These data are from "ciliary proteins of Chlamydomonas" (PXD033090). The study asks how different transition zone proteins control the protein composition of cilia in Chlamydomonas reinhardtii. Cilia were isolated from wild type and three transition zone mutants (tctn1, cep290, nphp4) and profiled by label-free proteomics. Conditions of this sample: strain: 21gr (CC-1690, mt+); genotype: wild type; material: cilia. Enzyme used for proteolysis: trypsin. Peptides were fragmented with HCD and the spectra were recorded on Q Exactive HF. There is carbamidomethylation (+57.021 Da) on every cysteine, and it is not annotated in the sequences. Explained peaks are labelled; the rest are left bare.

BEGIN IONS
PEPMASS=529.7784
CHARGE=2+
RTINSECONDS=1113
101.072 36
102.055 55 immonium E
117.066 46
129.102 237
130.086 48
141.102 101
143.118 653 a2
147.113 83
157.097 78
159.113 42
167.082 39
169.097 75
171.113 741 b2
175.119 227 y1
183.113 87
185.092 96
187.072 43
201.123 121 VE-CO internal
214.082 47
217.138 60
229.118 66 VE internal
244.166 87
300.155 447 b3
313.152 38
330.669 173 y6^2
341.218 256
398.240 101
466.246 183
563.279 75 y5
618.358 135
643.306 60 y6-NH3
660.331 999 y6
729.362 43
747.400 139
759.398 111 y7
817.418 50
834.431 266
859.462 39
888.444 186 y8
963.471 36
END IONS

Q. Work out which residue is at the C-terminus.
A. Arginine (R).

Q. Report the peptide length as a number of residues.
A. Residues: 10.

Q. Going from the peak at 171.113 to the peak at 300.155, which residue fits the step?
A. The spacing comes out at 129.042. That corresponds to glutamate (E), residue mass 129.043.

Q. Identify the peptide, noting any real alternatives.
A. AVEVPGTTER
Probability: 0.99
Likely co-fragmented peptide: GAPSESGLSVR (2+), giving b4 313.15, y6 618.36, y7 747.40, y8 834.43